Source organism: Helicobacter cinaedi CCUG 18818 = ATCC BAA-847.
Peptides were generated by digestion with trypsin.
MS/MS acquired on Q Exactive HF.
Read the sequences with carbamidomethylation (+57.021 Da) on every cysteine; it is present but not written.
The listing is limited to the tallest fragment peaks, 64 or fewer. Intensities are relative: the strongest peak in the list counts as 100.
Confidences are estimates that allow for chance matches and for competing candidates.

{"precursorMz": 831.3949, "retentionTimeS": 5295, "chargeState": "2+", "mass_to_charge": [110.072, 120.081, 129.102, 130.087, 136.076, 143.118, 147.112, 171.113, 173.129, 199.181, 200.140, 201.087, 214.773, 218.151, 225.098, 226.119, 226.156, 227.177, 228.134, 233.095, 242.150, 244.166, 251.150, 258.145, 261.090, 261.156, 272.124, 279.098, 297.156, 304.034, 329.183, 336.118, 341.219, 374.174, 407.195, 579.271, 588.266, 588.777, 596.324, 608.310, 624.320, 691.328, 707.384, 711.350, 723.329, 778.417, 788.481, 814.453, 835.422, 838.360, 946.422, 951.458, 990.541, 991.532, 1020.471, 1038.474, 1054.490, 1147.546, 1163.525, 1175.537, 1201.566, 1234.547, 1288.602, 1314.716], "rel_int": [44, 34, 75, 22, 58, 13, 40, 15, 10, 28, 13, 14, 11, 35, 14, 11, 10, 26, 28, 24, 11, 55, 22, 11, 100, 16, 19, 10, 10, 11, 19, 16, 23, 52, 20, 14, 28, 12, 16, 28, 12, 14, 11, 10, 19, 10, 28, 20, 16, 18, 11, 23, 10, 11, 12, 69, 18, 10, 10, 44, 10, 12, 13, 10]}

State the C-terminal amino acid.
Lysine, written K.

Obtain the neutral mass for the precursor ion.
Using (m/z − 1.00728) × 2, the mass is 1660.775 Da.

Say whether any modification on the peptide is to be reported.
Yes, the following: deamidation on N8.

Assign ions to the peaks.
| m/z | ion |
|---|---|
| 110.072 | immonium H |
| 120.081 | immonium F |
| 129.102 | y1-18 |
| 130.087 | y1-17 |
| 147.112 | y1 |
| 199.181 | internal IL-28 |
| 200.140 | y2-18 |
| 201.087 | internal EA |
| 218.151 | y2 |
| 225.098 | internal HS |
| 227.177 | internal IL |
| 233.095 | a2 |
| 251.150 | internal LH |
| 261.090 | b2 |
| 329.183 | y3-18 |
| 374.174 | b3 |
| 579.271 | y10-18^2+ |
| 588.266 | y10^2+ |
| 596.324 | a5 |
| 608.310 | y5 |
| 624.320 | b5 |
| 711.350 | b6 |
| 723.329 | y6 |
| 838.360 | y7 |
| 951.458 | y8 |
| 1020.471 | y9-18 |
| 1038.474 | y9 |
| 1054.490 | b9 |
| 1175.537 | y10 |
| 1201.566 | b10 |
| 1288.602 | y11 |

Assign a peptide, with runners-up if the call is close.
MEILHSIN[+0.9840]DFNEAK (very strong)

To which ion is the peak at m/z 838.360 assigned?
Identity of m/z 838.360: y7 - the last 7 residues (NDFNEAK), charge 1+.

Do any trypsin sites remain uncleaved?
Zero.